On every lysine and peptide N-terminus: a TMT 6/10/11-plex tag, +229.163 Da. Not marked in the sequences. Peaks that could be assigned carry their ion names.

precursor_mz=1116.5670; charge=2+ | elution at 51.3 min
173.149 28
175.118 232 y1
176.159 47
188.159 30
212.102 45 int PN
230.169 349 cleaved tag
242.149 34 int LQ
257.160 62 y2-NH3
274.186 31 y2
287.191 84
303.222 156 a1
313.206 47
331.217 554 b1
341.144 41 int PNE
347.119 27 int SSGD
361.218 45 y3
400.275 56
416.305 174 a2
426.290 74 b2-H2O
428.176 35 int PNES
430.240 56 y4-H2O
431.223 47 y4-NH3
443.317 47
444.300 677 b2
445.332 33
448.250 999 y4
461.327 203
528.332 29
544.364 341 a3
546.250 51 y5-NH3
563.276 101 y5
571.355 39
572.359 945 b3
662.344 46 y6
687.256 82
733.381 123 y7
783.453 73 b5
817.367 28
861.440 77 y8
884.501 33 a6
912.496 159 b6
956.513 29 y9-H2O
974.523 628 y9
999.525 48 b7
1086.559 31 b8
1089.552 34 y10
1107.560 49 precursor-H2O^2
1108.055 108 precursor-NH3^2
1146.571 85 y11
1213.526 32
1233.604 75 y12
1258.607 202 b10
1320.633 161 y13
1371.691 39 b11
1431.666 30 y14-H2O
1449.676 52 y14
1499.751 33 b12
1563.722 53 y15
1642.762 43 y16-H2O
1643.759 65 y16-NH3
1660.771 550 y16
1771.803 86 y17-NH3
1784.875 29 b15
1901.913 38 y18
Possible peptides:
1. TLQPNESSGDLQAVDSSVR | very high
Elemental formula: C89[13C]4H155N26[15N]O36; Calculated monoisotopic mass: 2231.1233 Da; Precursor mass error: -1.7 ppm; Cleavages seen: 18 of 18; Protein match: Sodium chloride cotransporter 69, isoform E (Ncc69, M9PI37); Residues: 868-886; Measured neutral mass: 2231.119 Da; Residues whose order the peaks leave open: none

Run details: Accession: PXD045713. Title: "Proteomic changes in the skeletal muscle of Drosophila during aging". Source species: Drosophila melanogaster. Sample details: run type: fraction series; strain: w1118; material: thorax (skeletal muscle), male; mixed conditions: age 1 week and 8 weeks; fraction: 5. The digestion used trypsin. Spectra from Orbitrap Fusion, fragmentation method HCD.